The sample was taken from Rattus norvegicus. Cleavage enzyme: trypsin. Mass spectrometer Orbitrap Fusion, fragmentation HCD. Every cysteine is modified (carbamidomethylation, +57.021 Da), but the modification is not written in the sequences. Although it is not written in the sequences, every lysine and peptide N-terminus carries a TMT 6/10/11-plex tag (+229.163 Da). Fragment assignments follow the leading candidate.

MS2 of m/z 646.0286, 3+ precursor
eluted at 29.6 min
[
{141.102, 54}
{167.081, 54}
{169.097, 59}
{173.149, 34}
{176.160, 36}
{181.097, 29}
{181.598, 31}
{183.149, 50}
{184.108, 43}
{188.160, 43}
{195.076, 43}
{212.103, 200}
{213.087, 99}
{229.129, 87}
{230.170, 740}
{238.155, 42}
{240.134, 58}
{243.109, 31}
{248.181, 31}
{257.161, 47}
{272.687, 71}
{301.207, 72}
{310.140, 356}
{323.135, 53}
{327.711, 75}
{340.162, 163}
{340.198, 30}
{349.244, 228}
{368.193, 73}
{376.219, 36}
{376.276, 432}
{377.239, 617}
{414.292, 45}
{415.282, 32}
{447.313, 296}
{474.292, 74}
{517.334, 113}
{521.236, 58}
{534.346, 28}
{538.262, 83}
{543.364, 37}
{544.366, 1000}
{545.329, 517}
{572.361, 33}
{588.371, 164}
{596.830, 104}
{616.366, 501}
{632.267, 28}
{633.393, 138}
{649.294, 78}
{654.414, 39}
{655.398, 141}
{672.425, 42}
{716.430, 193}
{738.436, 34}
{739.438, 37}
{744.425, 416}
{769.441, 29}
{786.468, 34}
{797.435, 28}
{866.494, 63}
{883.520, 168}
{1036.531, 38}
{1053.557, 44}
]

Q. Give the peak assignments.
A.
376.276: y1 +K
447.313: y2 +A
544.366: y3 +P
272.687: y3++
672.425: y4 +Q
786.468: y5 +N
883.520: y6 +P
596.830: y9++ +PPD
377.239: b1 +F
474.292: b2 +P
545.329: b3 +A
616.366: b4 +A
744.425: b5 +Q
1053.557: b8 +PPD
654.414: y4-H2O
655.398: y4-NH3
769.441: y5-NH3
866.494: y6-NH3
1036.531: b8-NH3
349.244: a1
517.334: a3
588.371: a4
716.430: a5
141.102: internal-PA-CO
169.097: internal-PA
184.108: internal-PN-CO
212.103: internal-PN
213.087: internal-PD
240.134: internal-PAA
243.109: internal-NQ
310.140: internal-PPD
340.162: internal-PNQ
368.193: internal-PAAQ
521.236: internal-PPDPN
649.294: internal-PPDPNQ
230.170: cleaved tag

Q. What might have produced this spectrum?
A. FPAAQPPDPNQPAK
Conf.: very strong, 99%

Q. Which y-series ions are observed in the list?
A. y1, y2, y3, y4, y5, y6 and y9.

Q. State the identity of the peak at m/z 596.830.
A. Ion y9++ is the peak at m/z 596.830: the last 9 residues (PPDPNQPAK), charge 2+.

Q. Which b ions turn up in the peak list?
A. b1, b2, b3, b4, b5 and b8.

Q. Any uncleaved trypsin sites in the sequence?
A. No.